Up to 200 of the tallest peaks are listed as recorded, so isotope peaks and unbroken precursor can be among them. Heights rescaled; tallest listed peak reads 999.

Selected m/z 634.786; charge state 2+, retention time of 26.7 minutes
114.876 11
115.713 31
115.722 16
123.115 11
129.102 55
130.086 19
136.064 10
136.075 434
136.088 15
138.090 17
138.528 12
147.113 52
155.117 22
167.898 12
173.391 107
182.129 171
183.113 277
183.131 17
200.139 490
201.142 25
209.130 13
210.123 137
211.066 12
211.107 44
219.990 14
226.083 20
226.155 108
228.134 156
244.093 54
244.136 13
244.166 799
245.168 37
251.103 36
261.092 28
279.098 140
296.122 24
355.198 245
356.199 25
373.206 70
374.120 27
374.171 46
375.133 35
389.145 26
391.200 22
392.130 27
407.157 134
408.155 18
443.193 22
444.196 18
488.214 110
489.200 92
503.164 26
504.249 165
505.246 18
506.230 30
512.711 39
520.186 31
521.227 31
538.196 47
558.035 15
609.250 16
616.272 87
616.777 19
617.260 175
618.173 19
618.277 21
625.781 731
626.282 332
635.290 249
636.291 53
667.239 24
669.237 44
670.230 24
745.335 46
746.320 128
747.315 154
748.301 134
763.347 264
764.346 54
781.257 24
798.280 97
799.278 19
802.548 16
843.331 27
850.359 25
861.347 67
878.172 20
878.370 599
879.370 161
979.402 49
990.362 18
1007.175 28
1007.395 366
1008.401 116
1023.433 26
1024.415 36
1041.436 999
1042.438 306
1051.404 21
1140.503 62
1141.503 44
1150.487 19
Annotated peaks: [(147.113, "y1"), (244.166, "y2"), (373.206, "y3"), (504.249, "y4"), (763.347, "y6"), (878.370, "y7"), (1041.436, "y8"), (521.227, "y8++"), (1140.503, "y9"), (228.134, "b2"), (391.200, "b3"), (506.230, "b4"), (129.102, "y1-H2O"), (130.086, "y1-NH3"), (226.155, "y2-H2O"), (355.198, "y3-H2O"), (745.335, "y6-H2O"), (746.320, "y6-NH3"), (861.347, "y7-NH3"), (1023.433, "y8-H2O"), (1024.415, "y8-NH3"), (512.711, "y8-NH3++"), (210.123, "b2-H2O"), (211.107, "b2-NH3"), (374.171, "b3-NH3"), (488.214, "b4-H2O"), (489.200, "b4-NH3"), (616.272, "b5-H2O"), (617.260, "b5-NH3"), (747.315, "b6-H2O"), (748.301, "b6-NH3"), (1007.395, "b8-H2O"), (200.139, "a2"), (625.781, "parent-H2O++"), (244.093, "int DQ"), (251.103, "int YD-CO"), (261.092, "int ME"), (279.098, "int YD"), (374.120, "int MME-H2O"), (375.133, "int DQM"), (392.130, "int MME"), (407.157, "int YDQ"), (520.186, "int QMME"), (538.196, "int YDQM"), (136.075, "Y immonium"), (201.142, "a2 M+1"), (245.168, "y2 M+1"), (356.199, "y3-H2O M+1"), (626.282, "parent-H2O++ M+1"), (764.346, "y6 M+1"), (879.370, "y7 M+1"), (1008.401, "b8-H2O M+1"), (1042.438, "y8 M+1"), (1141.503, "y9 M+1")]
Proposed sequence: QVYDQMMEPK (0.99)
Mods: none; Formula: C54H85N13O18S2; Calculated monoisotopic mass: 1267.5577 Da; Intensity explained: 83%; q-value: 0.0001; Protein: NADH-quinone oxidoreductase subunit B (nqo6, A0A0D8FYQ3); Protein's organism: Ferrimicrobium acidiphilum; Precursor neutral mass: 1267.557 Da; Residues the ladder does not order: Q5-M6

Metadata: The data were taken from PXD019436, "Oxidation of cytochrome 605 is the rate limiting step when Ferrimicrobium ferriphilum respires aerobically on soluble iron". Sample source (organism): Ferrimicrobium acidiphilum DSM 19497. The proteins had been digested by trypsin. Instrument = Orbitrap Fusion; fragmentation = HCD.